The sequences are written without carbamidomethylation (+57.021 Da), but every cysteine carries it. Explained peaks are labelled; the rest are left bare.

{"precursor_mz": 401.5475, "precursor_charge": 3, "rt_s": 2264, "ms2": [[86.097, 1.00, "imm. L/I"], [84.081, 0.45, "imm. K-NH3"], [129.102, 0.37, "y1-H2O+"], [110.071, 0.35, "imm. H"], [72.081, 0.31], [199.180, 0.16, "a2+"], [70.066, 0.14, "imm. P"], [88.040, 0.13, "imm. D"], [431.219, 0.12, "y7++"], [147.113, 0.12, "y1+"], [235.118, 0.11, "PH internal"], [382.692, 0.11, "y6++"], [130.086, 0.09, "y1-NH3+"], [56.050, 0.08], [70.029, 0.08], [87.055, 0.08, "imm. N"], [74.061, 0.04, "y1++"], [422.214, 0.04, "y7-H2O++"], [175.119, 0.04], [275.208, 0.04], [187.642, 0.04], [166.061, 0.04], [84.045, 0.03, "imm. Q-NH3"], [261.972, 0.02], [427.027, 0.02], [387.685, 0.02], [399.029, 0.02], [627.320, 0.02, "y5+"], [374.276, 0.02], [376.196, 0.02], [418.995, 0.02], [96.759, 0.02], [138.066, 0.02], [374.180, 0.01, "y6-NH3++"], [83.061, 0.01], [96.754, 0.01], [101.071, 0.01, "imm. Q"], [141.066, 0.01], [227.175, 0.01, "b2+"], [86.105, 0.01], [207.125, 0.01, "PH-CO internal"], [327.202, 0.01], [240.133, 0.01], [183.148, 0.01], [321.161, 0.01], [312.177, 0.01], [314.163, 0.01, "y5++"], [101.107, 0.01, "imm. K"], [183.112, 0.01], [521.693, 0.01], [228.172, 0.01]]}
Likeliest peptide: LLDPHHNTQK
ID confidence: 0.95
Alternatives: -

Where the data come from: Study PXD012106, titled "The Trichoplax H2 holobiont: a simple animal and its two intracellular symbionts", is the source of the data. The sample comes from Trichoplax sp. H2. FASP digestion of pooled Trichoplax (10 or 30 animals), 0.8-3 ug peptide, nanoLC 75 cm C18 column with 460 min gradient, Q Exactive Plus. Sample details: material: whole animals. Digested with trypsin. Fragmentation | HCD.